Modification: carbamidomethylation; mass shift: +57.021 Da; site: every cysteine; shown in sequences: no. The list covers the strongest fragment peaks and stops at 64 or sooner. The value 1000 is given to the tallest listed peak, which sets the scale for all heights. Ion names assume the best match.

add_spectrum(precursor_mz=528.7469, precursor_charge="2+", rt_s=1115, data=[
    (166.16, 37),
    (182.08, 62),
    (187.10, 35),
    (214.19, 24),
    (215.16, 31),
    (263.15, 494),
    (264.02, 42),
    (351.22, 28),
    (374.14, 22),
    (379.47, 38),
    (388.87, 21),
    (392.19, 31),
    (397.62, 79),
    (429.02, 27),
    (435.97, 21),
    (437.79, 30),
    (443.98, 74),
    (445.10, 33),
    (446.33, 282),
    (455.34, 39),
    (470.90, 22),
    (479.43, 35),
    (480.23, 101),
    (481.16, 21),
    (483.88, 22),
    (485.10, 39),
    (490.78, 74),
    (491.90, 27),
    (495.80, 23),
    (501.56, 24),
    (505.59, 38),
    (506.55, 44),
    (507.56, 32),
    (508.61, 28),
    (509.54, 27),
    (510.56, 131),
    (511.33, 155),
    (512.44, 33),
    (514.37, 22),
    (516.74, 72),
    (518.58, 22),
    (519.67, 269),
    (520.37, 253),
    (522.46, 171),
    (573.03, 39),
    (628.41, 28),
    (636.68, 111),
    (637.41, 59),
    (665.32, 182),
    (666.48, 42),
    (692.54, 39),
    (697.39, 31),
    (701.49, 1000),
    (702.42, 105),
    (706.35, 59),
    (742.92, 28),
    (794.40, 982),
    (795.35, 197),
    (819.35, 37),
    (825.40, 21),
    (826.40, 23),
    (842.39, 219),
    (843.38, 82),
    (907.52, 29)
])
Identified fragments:
- 166.16: y1 +F
- 263.15: y2 +P
- 392.19: y3 +E
- 706.35: y6 +EGQ
- 843.38: y7 +H
- 214.19: b2 +GR
- 351.22: b3 +H
- 480.23: b4 +E
- 665.32: b6 +GQ
- 794.40: b7 +E
- 446.33: b8++ +P
- 374.14: y3-H2O
- 825.40: y7-H2O
- 826.40: y7-NH3
- 519.67: precursor-H2O++
- 481.16: b4 M+1
- 666.48: b6 M+1
- 795.35: b7 M+1
Match: GRHEGQEPF
ID confidence: 0.99
Alternatives: none in contention
PTMs: none | Chemical formula: C45H65N15O15 | Monoisotopic mass: 1055.4785 Da | Error: +0.7 ppm | Intensity explained: 45% | Cleavages seen: 6 of 8 | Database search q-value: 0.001 | Protein: Tripeptidyl-peptidase 1 (TPP1, O14773) | Precursor neutral mass: 1055.479 Da | Specificity: one end was not made by the enzyme | Order taken from the database: G1-R2, G5-Q6

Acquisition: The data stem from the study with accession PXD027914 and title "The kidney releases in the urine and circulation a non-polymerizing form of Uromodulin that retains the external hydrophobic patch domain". Species sampled: Homo sapiens. Digest: chymotrypsin. Fragmentation technique: CID. Fragment masses are of low resolution, good to about 0.5 m/z.